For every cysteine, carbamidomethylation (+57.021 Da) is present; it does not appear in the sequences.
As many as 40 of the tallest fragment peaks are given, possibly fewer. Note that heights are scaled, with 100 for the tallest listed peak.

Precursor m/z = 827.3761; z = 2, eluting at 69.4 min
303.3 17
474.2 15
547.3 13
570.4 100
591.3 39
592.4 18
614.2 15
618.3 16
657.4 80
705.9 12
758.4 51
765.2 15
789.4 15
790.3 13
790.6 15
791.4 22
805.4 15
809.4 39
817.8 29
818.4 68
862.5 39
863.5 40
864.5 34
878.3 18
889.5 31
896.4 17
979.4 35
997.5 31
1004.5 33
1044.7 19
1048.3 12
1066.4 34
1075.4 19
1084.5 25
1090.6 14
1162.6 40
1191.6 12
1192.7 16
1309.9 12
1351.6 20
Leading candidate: DQTFSADMTSPAVQR (0.99)
Formula: C68H108N20O26S
Theoretical neutral mass: 1652.7464 Da
Precursor mass error: -5.3 ppm
Observed mass: 1652.738 Da
Stretches of unproven order: D1-Q2, T3-F4, P11-V13, Q14-R15
Marked peaks: 303.3 (y2 +QR) | 570.4 (y5 +PAV) | 657.4 (y6 +S) | 758.4 (y7 +T) | 889.5 (y8 +M) | 1004.5 (y9 +D) | 1075.4 (y10 +A) | 1162.6 (y11 +S) | 705.9 (y13++ +TF) | 765.2 (b7) | 896.4 (b8 +M) | 997.5 (b9 +T) | 1084.5 (b10 +S) | 1351.6 (b13 +PAV) | 474.2 (b4-H2O) | 878.3 (b8-H2O) | 979.4 (b9-H2O) | 1066.4 (b10-H2O) | 818.4 (prec-H2O++)

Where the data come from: This sample is of Prymnesium parvum origin. Sample details: strain: 12B1; material: lyophilized cell pellet; extract: tryptic peptides (urea/SDS lysate). Digestion of the proteins employed trypsin. Instrument: Orbitrap Fusion; fragmentation: CID. MS2 resolution: low (0.5 m/z tolerance).